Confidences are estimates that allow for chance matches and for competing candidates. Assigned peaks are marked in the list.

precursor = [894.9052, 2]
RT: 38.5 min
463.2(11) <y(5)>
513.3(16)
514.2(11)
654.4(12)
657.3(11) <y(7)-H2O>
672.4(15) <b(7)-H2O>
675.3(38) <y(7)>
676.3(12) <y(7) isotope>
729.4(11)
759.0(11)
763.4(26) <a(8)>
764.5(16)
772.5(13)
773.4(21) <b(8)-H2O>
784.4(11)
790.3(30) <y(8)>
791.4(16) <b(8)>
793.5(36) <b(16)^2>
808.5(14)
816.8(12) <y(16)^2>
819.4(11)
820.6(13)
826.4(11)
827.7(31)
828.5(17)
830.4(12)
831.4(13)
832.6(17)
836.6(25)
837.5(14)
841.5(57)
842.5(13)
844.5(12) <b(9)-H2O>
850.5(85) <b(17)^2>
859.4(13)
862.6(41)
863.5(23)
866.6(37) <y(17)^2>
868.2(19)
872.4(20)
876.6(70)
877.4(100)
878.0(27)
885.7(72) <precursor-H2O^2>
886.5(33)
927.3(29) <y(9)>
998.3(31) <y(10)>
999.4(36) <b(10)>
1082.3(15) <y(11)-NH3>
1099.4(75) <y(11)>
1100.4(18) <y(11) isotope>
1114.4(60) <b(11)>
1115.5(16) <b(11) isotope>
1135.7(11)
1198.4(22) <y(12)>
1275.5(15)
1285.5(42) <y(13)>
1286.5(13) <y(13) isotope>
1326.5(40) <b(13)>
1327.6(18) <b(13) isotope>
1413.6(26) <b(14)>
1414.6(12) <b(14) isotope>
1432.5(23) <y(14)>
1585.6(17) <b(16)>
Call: GVSIFSVTAHDPDSGDNA
Estimated confidence: 99%
Mods: none
Chemical formula: C75H113N21O30
Monoisotopic mass: 1787.7962 Da
Mass error: -0.2 ppm
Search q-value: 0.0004
Precursor neutral mass: 1787.796 Da

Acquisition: The sample: run type: standard; material: synthetic tryptic peptide pool. MS/MS on Orbitrap Fusion ETD, fragmentation by CID. Fragment m/z values are accurate only to about 0.5. Sample: chemically synthesised peptides.